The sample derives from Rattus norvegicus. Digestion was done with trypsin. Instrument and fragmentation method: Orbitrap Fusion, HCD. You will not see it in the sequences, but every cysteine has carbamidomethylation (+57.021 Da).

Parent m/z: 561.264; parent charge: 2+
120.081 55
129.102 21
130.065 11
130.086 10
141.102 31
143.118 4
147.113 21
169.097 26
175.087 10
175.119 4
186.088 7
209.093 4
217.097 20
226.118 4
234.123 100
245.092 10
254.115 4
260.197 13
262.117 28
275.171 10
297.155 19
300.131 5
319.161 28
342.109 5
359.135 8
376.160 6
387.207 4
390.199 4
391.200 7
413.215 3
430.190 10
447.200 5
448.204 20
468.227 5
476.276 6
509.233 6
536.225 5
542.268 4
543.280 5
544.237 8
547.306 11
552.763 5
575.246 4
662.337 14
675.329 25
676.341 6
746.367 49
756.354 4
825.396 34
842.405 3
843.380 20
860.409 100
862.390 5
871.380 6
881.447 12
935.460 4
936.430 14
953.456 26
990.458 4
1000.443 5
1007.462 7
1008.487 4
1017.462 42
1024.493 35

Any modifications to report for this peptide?
Nope.

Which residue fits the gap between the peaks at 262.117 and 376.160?
Taking the difference yields 114.043, in agreement with asparagine (N), residue mass 114.043.

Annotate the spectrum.
ion	m/z
y1 +K	147.113
y3 +GD	319.161
y4 +E	448.204
y6 +NL	675.329
y7 +A	746.367
y8 +N	860.409
b2 +NF	262.117
b3 +N	376.160
b4 +A	447.200
y1-H2O	129.102
y1-NH3	130.086
y4-H2O	430.190
y5-H2O	543.280
y8-H2O	842.405
y8-NH3	843.380
y9-NH3	990.458
b2-NH3	245.092
b3-NH3	359.135
a2	234.123
int(NA)	186.088
int(NAN)	300.131
int(NANL)	413.215
imm(F)	120.081

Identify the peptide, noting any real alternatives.
#1 NFNANLEGDK (very high, 99%)

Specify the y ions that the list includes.
y1, y3, y4, y6, y7 and y8.

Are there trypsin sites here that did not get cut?
Zero missed sites.

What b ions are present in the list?
b2, b3 and b4.

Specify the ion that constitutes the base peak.
Peak at m/z 234.123, assigned a2: the first 2 residues (NF), charge 1+, minus CO.